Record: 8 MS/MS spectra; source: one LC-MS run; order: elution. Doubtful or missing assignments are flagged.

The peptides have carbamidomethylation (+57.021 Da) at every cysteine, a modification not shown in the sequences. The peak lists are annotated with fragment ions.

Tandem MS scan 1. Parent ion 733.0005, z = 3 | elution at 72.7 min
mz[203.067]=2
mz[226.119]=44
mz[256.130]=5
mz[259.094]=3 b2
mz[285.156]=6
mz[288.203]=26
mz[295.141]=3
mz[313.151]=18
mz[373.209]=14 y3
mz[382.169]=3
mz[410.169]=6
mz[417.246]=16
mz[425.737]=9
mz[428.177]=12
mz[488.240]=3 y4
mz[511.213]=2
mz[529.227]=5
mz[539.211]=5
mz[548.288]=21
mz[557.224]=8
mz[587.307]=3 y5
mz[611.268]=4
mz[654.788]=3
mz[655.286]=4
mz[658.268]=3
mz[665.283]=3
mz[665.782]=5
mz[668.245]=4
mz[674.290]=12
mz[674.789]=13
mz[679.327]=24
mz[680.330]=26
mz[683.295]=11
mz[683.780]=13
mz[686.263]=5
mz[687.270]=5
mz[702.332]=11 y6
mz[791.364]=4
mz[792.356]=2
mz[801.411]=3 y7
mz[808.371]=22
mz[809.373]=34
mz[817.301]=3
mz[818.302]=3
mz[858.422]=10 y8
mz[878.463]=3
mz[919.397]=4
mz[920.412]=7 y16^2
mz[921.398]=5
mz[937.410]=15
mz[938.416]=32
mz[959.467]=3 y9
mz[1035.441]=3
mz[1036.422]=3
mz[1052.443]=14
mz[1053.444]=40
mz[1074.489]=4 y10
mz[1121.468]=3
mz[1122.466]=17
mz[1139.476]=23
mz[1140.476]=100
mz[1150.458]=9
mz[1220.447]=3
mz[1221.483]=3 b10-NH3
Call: EEVKEVS[Phospho]IEDTGVDVDPEK 0.90
Elemental formula: C89H146N21O41P
Precursor mass error: +3.4 ppm

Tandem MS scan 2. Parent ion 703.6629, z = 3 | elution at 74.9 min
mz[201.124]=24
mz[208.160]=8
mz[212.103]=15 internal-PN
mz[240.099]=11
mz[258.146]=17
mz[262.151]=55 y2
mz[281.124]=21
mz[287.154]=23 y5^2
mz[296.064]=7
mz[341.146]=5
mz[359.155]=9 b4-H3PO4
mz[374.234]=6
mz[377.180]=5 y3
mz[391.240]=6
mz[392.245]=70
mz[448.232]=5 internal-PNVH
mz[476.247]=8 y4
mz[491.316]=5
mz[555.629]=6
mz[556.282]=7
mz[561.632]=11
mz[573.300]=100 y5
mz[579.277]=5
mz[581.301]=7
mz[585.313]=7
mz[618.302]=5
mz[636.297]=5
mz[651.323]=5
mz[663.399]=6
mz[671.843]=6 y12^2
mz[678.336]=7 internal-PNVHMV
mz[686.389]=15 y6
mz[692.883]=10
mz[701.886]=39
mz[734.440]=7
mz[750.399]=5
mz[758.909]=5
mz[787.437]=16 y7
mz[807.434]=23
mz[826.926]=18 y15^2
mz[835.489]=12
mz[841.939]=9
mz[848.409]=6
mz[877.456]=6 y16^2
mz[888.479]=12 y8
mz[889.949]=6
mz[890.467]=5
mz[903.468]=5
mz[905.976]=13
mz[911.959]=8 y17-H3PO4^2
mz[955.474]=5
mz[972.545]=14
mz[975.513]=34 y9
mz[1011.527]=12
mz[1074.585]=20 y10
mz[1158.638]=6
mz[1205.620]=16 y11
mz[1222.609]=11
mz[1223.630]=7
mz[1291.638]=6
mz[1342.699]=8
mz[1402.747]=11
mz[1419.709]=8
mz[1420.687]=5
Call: STS[Phospho]TPNVHMVSTTLPVDSR 0.55 / STST[Phospho]PNVHMVSTTLPVDSR 0.25 / S[Phospho]TSTPNVHMVSTTLPVDSR 0.10 / ST[Phospho]STPNVHMVSTTLPVDSR 0.05

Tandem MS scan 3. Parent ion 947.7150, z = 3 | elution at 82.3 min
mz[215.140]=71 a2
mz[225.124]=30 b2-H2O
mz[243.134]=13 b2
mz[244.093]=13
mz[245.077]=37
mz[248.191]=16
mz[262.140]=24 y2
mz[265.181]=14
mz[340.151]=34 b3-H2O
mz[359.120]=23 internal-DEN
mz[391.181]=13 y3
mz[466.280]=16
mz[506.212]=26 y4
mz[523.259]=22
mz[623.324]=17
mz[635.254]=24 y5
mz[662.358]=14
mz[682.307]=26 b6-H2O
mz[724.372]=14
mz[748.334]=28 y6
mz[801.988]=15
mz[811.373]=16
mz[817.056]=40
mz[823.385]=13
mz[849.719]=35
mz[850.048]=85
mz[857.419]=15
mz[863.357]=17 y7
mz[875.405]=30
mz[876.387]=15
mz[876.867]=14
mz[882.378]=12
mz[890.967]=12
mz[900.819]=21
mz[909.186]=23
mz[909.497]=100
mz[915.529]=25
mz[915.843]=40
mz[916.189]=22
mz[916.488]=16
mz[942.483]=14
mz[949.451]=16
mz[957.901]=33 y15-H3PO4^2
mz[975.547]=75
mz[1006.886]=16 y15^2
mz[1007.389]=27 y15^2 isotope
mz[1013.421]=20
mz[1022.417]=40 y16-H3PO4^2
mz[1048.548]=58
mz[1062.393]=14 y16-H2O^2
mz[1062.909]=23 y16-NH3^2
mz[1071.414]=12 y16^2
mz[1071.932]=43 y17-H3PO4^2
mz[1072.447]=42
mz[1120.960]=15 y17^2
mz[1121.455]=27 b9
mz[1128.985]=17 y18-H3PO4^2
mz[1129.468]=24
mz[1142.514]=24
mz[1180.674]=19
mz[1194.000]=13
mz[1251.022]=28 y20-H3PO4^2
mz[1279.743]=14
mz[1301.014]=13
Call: ELDENVEYEERES[Phospho]EFDIEDEDK 0.99
Elemental formula: C115H170N27O55P
Precursor mass error: +5.6 ppm

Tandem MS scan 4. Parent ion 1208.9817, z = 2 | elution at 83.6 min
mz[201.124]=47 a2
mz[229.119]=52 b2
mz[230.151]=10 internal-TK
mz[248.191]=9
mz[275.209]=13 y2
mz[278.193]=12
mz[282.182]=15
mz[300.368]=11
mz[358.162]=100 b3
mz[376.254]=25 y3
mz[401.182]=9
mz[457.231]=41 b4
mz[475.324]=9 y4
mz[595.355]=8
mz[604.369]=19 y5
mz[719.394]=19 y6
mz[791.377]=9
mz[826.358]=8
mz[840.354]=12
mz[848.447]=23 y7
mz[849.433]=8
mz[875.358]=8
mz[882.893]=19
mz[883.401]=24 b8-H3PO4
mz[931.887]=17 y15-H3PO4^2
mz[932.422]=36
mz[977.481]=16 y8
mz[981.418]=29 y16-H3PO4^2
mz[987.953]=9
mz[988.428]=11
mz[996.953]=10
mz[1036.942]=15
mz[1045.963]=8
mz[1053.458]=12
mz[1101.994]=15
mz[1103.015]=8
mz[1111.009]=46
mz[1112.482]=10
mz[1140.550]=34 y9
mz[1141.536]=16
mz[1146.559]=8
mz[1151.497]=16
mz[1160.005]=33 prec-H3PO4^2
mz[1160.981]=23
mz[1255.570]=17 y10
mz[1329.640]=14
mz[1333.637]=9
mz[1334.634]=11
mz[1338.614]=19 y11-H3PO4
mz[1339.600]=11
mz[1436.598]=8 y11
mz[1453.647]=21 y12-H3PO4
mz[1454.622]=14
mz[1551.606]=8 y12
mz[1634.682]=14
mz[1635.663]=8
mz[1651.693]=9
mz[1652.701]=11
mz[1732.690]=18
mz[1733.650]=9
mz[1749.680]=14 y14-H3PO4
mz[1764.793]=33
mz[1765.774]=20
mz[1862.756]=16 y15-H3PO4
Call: DIEVLS[Phospho]EDT[Phospho]DYEEDEVTKK 0.99
Elemental formula: C95H151N21O48P2
Precursor mass error: -0.3 ppm

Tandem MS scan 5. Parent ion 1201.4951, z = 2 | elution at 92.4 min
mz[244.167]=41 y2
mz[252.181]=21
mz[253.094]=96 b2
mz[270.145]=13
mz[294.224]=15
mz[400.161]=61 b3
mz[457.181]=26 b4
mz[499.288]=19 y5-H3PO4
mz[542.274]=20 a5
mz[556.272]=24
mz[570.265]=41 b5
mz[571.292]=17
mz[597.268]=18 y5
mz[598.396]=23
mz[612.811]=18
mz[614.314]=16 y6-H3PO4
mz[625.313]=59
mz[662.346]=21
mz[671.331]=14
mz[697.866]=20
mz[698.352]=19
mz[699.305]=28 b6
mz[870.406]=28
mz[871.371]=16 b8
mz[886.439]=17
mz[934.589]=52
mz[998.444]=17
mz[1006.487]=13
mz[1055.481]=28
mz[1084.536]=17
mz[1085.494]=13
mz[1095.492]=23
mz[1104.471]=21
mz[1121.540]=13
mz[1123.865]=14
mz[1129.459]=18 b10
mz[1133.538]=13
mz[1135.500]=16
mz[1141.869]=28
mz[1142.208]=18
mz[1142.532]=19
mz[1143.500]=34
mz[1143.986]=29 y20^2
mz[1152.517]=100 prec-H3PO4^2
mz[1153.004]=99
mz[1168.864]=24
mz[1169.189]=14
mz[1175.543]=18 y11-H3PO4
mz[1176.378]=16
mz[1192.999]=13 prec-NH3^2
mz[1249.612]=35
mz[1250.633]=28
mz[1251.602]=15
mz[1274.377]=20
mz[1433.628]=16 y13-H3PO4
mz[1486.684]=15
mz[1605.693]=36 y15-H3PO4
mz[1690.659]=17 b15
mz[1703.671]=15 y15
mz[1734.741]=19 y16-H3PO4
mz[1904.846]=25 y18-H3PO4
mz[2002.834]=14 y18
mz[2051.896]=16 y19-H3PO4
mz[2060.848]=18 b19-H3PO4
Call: DHFGLEGDEESTMLEDSVS[Phospho]PK 0.95
Elemental formula: C97H149N24O43PS
Precursor mass error: +3.7 ppm

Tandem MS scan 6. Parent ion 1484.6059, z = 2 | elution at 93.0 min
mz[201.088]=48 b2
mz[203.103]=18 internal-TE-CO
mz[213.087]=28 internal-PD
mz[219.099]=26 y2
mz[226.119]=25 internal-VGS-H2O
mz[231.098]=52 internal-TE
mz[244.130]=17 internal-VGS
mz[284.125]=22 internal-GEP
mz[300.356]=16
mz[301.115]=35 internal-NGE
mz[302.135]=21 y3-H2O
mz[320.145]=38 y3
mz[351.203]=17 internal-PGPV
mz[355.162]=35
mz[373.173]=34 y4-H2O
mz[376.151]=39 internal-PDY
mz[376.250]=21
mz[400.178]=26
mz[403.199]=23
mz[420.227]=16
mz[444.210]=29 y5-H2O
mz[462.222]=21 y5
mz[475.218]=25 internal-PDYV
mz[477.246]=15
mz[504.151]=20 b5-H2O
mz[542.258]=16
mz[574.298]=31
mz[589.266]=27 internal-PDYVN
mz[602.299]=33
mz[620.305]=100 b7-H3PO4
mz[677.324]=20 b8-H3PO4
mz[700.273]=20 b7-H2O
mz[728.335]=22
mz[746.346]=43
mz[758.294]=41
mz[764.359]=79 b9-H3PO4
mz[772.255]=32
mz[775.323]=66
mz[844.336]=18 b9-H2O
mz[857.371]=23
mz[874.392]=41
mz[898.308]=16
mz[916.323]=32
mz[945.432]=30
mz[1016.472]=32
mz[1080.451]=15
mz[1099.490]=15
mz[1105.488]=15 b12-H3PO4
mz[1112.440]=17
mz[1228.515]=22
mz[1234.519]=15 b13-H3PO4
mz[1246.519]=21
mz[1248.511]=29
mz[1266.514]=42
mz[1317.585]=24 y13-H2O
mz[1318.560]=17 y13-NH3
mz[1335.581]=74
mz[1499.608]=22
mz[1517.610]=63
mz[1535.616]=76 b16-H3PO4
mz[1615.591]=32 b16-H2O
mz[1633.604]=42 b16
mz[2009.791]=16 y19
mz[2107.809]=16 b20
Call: EAS[Phospho]PGPVGSPDEEDGEPDYVNGEVAATEA 0.85 / something else 0.15
Elemental formula: C120H179N30O56P
Precursor mass error: +5.2 ppm

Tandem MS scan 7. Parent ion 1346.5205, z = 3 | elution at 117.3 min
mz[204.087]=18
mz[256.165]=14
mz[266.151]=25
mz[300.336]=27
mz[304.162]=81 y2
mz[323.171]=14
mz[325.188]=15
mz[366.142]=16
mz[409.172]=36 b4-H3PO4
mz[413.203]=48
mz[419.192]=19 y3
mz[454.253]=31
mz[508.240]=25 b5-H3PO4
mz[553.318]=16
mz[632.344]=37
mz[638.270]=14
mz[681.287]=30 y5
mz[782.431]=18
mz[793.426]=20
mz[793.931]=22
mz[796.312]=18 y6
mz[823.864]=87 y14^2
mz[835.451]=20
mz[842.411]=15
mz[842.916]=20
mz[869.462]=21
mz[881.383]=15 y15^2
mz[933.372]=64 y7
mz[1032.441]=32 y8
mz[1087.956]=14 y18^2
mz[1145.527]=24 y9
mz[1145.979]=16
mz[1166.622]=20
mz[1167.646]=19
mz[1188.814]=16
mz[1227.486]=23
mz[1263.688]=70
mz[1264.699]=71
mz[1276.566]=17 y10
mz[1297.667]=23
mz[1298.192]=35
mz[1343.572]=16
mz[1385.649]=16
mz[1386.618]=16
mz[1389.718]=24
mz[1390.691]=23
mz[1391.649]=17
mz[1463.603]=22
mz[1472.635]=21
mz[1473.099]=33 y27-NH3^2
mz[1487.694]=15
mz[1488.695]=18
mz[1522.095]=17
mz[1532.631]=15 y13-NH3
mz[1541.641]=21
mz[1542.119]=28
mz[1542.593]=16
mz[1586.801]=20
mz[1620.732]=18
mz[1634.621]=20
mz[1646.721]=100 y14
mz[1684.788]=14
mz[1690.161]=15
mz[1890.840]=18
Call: [Acetyl]-AEPS[Phospho]VESSS[Phospho]PGGSATSDDHEFDPSADMLVHDFDDER 0.20 / [Acetyl]-AEPSVESS[Phospho]S[Phospho]PGGSATSDDHEFDPSADMLVHDFDDER 0.10 / [Acetyl]-AEPSVESSS[Phospho]PGGSATS[Phospho]DDHEFDPSADMLVHDFDDER 0.05 / [Acetyl]-AEPSVESSS[Phospho]PGGS[Phospho]ATSDDHEFDPSADMLVHDFDDER 0.05 / something else 0.60

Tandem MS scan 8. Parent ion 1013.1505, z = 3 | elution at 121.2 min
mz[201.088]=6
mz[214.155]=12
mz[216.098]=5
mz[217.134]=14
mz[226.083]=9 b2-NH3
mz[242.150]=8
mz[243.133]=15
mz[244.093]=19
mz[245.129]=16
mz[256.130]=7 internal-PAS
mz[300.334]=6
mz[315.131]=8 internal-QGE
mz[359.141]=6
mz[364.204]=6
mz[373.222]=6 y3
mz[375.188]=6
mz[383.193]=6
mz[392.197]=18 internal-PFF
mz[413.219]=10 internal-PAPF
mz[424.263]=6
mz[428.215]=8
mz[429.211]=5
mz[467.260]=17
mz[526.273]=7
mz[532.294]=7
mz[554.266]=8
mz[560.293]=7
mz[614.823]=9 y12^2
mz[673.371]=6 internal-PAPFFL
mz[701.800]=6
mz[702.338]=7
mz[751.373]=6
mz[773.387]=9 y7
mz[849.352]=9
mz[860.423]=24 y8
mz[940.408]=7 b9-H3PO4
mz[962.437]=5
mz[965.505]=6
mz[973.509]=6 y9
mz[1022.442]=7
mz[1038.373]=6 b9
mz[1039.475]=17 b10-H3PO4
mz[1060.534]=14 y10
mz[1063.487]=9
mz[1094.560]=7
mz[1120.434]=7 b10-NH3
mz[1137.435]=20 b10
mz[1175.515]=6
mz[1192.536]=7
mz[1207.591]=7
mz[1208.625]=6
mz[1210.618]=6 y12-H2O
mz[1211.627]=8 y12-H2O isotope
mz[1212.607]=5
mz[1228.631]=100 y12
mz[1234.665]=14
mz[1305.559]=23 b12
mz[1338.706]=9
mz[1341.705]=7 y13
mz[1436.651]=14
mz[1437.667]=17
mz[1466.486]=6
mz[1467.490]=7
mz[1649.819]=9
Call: NQGET[Phospho]PTTEVPAPFFLPASLSANNTPTR 0.75 / NQGETPT[Phospho]TEVPAPFFLPASLSANNTPTR 0.05 / NQGETPTT[Phospho]EVPAPFFLPASLSANNTPTR 0.05

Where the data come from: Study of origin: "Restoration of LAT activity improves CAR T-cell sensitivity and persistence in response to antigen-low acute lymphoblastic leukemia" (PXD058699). The sample comes from Homo sapiens. Sample conditions: strain: Jurkat (CD22BBz CAR clone) co-incubated with NALM6; material: cells; time: 15 min co-incubation; extract: phosphopeptides (TiO2 and Fe-NTA enrichment); fraction: high pH fraction 6. The sample was digested using trypsin. How were the spectra acquired? On Q Exactive HF-X, using HCD.